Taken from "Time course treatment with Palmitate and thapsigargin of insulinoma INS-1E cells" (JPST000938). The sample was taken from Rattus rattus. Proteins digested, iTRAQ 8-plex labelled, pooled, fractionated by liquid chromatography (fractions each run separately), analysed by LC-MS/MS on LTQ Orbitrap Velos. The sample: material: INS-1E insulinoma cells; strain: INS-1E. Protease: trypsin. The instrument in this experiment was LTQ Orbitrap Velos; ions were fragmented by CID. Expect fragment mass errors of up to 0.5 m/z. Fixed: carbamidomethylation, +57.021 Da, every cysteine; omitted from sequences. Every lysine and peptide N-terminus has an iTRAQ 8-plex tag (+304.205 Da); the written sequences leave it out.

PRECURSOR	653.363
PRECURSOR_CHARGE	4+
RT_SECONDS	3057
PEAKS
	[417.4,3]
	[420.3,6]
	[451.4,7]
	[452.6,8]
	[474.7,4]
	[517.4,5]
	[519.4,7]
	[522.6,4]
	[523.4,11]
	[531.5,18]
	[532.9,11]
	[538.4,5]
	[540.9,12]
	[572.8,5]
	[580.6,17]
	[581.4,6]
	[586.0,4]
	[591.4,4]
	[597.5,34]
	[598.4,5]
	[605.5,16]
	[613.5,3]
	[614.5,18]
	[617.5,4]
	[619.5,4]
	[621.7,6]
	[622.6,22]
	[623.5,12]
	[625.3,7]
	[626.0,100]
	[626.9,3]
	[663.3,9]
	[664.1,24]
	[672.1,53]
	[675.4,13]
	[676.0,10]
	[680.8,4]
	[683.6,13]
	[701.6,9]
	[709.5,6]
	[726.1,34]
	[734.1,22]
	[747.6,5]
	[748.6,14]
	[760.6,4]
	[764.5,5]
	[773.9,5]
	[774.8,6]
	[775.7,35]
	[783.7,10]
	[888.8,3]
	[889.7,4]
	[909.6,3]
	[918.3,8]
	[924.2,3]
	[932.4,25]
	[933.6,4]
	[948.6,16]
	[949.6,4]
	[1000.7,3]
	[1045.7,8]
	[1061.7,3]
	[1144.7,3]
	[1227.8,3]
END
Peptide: none found
Observed mass: 2609.423 Da